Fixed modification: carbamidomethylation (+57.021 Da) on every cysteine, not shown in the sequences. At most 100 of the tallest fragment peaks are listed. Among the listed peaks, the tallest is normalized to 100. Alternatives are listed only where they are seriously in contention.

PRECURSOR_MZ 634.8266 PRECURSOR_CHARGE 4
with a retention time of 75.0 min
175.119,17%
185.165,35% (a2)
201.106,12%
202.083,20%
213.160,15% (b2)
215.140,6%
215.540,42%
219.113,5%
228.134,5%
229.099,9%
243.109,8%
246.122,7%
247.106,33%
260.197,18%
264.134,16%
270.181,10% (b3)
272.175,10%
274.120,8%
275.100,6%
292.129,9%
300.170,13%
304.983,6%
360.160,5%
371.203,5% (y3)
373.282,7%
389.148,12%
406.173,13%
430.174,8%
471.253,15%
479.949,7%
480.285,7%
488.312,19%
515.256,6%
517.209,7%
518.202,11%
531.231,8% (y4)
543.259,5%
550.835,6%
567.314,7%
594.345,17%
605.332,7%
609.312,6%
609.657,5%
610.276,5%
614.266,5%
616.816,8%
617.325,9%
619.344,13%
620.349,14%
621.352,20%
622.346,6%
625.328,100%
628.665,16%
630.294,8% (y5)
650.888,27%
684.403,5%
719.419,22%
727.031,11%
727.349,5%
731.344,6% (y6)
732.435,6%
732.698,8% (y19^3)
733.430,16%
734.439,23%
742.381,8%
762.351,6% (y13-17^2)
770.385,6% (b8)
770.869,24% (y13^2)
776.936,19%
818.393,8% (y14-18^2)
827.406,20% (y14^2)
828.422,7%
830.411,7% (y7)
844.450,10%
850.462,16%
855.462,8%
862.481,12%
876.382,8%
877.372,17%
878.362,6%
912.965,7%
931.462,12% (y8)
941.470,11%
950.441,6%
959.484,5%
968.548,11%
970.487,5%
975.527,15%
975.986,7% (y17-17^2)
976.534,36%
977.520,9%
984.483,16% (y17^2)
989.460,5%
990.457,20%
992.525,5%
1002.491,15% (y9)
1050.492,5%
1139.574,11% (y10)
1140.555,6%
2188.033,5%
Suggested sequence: IVGAPMSNLLTWNHATVTVCHSK [99%]
Molecular formula: C111H178N32O32S2
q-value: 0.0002
Precursor neutral mass: 2535.277 Da

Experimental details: Digestion: trypsin. Tandem mass spectra were obtained on Q Exactive HF-X by means of HCD fragmentation.